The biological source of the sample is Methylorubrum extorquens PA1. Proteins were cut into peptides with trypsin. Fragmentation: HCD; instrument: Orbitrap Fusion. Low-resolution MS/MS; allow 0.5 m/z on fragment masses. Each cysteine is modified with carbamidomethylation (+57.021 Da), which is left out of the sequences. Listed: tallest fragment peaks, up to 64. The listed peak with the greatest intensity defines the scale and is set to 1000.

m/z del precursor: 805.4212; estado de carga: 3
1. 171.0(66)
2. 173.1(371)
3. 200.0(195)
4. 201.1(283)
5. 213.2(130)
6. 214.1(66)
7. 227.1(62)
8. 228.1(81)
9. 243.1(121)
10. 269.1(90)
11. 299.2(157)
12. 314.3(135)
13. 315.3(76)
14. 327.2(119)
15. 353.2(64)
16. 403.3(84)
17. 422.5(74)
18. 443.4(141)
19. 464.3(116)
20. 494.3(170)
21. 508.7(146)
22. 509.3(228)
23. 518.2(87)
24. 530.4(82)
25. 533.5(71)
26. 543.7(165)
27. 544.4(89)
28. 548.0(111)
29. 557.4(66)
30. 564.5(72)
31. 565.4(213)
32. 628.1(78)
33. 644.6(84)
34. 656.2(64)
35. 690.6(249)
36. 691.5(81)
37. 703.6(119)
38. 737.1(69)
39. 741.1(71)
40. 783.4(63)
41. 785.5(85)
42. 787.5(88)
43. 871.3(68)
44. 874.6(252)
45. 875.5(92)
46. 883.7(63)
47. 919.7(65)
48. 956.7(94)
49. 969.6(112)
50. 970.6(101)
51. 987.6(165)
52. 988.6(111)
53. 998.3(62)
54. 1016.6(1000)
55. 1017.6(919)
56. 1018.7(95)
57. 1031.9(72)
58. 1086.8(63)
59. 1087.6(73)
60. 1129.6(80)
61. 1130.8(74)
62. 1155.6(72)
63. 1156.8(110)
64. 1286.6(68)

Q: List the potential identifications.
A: SLLESSGEALVAQLPDNPEGFLK
Conf.: 99%

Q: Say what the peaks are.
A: a2 = 173.1; b2 = 201.1; b3 = 314.3; b4 = 443.4; y4 = 464.3; b5 = 530.4; b11²⁺ = 543.7; y10²⁺ = 565.4; y6 = 690.6; y6 M+1 = 691.5; b8-H2O = 785.5; y7-NH3 = 787.5; y16²⁺ = 871.3; b9 = 874.6; b9 M+1 = 875.5; y8 = 919.7; b10-H2O = 969.6; b10 = 987.6; b10 M+1 = 988.6; y9 = 1016.6; b11 = 1086.8; y10 = 1129.6

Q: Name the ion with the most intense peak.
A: Peak m/z 1016.6 -> y9: the last 9 residues (PDNPEGFLK), charge 1+.